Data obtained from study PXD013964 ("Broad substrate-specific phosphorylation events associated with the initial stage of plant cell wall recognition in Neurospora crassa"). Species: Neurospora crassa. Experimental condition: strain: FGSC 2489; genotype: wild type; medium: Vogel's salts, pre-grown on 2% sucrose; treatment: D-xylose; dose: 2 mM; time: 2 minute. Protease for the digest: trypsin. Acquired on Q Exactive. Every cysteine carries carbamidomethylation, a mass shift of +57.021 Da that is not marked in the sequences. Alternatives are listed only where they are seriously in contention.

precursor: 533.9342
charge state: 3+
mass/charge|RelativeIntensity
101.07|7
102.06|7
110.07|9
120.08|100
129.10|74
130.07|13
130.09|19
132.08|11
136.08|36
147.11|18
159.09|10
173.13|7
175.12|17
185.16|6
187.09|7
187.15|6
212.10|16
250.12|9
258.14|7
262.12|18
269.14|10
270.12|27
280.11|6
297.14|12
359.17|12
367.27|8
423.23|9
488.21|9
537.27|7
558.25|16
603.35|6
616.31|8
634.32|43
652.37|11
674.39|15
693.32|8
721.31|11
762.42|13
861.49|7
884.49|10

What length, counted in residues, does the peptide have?
Residues: 12.

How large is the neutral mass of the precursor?
1598.781 Da [(m/z − 1.00728) × 3].

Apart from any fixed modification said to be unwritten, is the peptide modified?
Negative.

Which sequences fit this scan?
1. QWFNYVKPNFEK, 99%

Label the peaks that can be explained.
  101.07 a1+
  102.06 imm E
  120.08 imm F
  129.10 y1-H2O+
  130.07 y2-NH3++
  130.09 y1-NH3+
  136.08 imm Y
  147.11 y1+
  159.09 imm W
  212.10 int(PN)
  258.14 y2-H2O+
  262.12 int(FN)
  269.14 y4++
  297.14 b2-H2O+
  359.17 int(PNF)
  423.23 y3+
  537.27 y4+
  558.25 b4-H2O+
  616.31 y5-H2O+
  634.32 y5+
  721.31 b5-H2O+
  762.42 y6+
  861.49 y7+

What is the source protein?
Uridine kinase (NCU05224, Q7S8I3), residues 202 to 213.